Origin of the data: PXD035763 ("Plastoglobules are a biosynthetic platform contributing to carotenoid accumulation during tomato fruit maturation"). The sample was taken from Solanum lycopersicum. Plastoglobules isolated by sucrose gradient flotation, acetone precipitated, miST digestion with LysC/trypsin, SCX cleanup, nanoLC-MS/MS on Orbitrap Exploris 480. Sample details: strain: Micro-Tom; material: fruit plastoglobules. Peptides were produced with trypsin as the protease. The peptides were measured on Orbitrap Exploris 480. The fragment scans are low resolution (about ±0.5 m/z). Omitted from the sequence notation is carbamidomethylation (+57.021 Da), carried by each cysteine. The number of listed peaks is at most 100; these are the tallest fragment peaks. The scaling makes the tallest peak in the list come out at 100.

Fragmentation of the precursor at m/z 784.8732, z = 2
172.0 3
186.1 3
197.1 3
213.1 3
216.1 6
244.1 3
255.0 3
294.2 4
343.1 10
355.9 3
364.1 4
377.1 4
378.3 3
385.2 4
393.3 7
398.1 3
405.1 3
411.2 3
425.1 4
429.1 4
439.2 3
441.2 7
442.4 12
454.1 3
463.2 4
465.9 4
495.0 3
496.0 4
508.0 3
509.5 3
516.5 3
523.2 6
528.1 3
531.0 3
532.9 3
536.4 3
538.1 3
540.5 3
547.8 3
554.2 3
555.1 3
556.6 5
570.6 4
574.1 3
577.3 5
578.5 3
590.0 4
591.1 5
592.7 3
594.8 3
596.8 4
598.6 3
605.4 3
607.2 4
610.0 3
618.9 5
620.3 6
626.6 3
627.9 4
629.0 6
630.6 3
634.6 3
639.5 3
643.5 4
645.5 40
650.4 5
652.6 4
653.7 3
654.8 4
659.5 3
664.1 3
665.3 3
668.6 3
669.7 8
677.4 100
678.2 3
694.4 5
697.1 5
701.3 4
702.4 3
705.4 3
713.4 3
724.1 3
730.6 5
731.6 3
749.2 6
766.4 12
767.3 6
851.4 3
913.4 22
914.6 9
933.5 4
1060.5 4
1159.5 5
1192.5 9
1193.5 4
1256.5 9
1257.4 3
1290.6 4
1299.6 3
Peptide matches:
#1 TNPPVM[Oxidation]PDESVNPR (high, 90%)
Mods: oxidation on M6 | Precursor error: +1.1 ppm | Matched intensity: 29% | Bond coverage: 6 of 13 | Neutral mass: 1567.732 Da
What each peak is:
| m/z | ion |
|---|---|
| 677.4 | y12++ |
| 913.4 | y8 |
| 914.6 | y8 isotope |
| 1256.5 | y11 |
| 216.1 | b2 |
| 1159.5 | y10 |
| 701.3 | y6 |
| 1060.5 | y9 |
| 1257.4 | y11 isotope |
| 851.4 | b8-NH3 |